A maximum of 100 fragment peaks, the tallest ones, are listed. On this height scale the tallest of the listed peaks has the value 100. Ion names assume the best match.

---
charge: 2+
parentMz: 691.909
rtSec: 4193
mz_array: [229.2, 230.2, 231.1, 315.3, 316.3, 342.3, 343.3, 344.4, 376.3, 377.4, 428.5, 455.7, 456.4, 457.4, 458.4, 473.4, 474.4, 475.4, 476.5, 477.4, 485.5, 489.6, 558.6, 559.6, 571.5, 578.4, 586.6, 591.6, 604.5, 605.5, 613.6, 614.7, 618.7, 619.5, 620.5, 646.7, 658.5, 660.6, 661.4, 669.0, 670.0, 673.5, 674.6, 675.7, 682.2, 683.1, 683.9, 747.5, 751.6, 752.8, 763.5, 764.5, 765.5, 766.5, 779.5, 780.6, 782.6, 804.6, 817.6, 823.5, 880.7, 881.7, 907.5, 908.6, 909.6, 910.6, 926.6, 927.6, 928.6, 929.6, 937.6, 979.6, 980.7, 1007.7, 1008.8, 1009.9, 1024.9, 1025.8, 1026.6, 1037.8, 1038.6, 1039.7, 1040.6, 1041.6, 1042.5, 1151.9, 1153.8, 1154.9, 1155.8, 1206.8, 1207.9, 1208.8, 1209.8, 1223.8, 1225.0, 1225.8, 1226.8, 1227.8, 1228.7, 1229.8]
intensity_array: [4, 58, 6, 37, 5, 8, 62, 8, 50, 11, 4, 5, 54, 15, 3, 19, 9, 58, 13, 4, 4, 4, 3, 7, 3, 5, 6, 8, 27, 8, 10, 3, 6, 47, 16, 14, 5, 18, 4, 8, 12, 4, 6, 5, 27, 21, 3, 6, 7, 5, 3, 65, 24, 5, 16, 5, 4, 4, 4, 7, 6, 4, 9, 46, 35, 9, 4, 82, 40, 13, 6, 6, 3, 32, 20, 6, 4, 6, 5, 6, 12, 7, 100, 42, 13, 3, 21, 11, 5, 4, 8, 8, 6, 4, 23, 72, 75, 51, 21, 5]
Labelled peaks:
m/z 315.3: a1
m/z 343.3: b1
m/z 376.3: y1
m/z 377.4: y1 M+1
m/z 428.5: a2
m/z 456.4: b2
m/z 475.4: y2
m/z 476.5: y2 M+1
m/z 586.6: y3-H2O
m/z 591.6: a3
m/z 604.5: y3
m/z 605.5: y3 M+1
m/z 619.5: b3
m/z 620.5: b3 M+1
m/z 747.5: y4-NH3
m/z 751.6: a4
m/z 764.5: y4
m/z 765.5: y4 M+1
m/z 779.5: b4
m/z 780.6: b4 M+1
m/z 908.6: b5
m/z 927.6: y5
m/z 928.6: y5 M+1
m/z 979.6: a6
m/z 1007.7: b6
m/z 1008.8: b6 M+1
m/z 1040.6: y6
m/z 1041.6: y6 M+1
Top hit: [+229.1629]-ILYC[+57.0215]EVK[+229.1629], very strong
Mods: a TMT 6/10/11-plex tag on the N-terminus, carbamidomethylation on C4 and a TMT 6/10/11-plex tag on K7
Elemental formula: C58[13C]8H109N11[15N]2O16S
Matched intensity: 52%
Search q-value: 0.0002
Measured neutral mass: 1381.803 Da

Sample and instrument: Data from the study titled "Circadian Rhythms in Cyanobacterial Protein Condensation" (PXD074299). The sample was prepared from Synechococcus elongatus PCC 7942 = FACHB-805. The digestion used trypsin. Run on Orbitrap Fusion Lumos, fragmented with CID. Expect fragment mass errors of up to 0.5 m/z.